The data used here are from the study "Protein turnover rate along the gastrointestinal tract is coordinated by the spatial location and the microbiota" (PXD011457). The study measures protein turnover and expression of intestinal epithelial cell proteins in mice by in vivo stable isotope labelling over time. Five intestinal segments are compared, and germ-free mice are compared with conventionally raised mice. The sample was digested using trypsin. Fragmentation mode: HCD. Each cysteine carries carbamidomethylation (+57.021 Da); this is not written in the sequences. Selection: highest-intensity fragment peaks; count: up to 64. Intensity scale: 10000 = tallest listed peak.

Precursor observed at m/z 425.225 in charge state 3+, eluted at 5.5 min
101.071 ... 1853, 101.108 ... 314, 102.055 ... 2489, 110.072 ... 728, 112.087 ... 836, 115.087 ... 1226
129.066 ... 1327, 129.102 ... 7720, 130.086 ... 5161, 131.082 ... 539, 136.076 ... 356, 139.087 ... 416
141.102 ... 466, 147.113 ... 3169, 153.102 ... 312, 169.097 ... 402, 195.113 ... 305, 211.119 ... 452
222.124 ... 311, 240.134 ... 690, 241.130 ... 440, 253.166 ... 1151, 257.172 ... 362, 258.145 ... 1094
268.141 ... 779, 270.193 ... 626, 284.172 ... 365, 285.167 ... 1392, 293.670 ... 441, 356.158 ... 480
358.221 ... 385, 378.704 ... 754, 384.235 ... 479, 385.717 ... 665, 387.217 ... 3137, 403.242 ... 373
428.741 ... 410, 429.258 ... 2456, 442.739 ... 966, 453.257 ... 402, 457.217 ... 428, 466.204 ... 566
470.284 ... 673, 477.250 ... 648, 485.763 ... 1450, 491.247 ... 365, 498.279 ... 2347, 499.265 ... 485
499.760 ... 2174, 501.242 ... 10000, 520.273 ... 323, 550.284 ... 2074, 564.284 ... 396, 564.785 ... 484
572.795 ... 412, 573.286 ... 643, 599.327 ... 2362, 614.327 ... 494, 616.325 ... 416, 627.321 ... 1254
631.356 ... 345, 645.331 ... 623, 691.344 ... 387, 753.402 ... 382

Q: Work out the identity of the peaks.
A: 147.113 y1 +K, 387.217 y6^2+, 129.066 b2 +GA, 285.167 b3 +R, 501.242 b5 +TD, 614.327 b6 +L, 385.717 b7^2+ +R, 442.739 b8^2+ +N, 499.760 b9^2+ +N, 564.284 b10^2+ +E, 129.102 y1-H2O, 130.086 y1-NH3, 258.145 y2-H2O, 378.704 y6-NH3^2+, 268.141 b3-NH3, 753.402 b7-NH3, 491.247 b9-NH3^2+, 101.071 a2, 257.172 a3, 270.193 int. LR, 384.235 int. LRN, 498.279 int. LRNN, 499.265 int. DLRN, 101.108 imm K, 102.055 imm E, 112.087 imm R-NH3, 564.785 b10^2+ isotope

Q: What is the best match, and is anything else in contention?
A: GARTDLRNNEK
Certainty: 0.99
Could also be: -

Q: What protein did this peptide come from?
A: Osteoclast-stimulating factor 1 (Ostf1, Q62422), residues 163 to 173.

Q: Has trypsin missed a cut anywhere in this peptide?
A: Missed sites: 2, after R3 and R7.

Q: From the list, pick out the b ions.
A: b2, b3, b5, b6, b7, b8, b9 and b10.

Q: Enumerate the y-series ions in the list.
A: y1 and y6.